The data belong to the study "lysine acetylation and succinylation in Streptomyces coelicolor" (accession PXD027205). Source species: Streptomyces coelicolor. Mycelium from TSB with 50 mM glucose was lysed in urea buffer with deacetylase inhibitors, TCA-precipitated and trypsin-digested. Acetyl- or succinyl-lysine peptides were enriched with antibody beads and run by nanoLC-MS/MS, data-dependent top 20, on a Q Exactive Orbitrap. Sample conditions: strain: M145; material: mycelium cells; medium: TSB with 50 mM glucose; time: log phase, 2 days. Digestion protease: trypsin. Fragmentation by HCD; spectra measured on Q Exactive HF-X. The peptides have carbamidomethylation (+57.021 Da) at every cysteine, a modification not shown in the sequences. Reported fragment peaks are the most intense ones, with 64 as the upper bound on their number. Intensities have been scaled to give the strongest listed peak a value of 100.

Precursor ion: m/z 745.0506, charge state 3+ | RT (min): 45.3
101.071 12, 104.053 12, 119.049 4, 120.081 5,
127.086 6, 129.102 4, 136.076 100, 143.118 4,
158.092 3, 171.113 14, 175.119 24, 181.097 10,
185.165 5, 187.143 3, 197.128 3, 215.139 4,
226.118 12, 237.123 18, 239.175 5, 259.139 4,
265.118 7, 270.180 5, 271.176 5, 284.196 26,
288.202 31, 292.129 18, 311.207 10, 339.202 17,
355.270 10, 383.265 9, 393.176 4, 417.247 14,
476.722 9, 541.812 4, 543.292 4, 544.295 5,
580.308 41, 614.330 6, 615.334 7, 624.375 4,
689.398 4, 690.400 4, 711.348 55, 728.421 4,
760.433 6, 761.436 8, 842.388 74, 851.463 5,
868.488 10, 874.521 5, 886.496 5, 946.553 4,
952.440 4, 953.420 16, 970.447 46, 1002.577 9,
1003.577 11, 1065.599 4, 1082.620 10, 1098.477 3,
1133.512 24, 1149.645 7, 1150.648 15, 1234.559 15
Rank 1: IGLVSK[+43.0058]SGTLTYQMMYELR (90%)
Elemental formula: C98H161N25O30S2
Monoisotopic mass: 2232.1283 Da
Mass error: +0.8 ppm
Backbone bonds with an ion: 13 of 18
Taxon: Streptomyces coelicolor
Fragment matches: {"imm. Q": 101.071, "imm. M": 104.053, "imm. Y": 136.076, "a2": 143.118, "y1-NH3": 158.092, "b2": 171.113, "y1": 175.119, "int(TL-CO)": 187.143, "int(TL-H2O)": 197.128, "int(TL)": 215.139, "int(TY-CO)": 237.123, "int(SK[+43.0058])": 259.139, "int(TY)": 265.118, "int(GLV)": 270.180, "y2-NH3": 271.176, "b3": 284.196, "y2": 288.202, "int(YQ)": 292.129, "a4": 355.270, "b4": 383.265, "int(TYQ)": 393.176, "y3": 417.247, "y7-H2O^2": 476.722, "b11-H2O^2": 541.812, "y4": 580.308, "b6-NH3": 624.375, "y5": 711.348, "y6": 842.388, "b9-H2O": 868.488, "b9": 886.496, "y7-H2O": 952.440, "y7-NH3": 953.420, "y7": 970.447, "b11-H2O": 1082.620, "y8": 1133.512, "y9": 1234.559}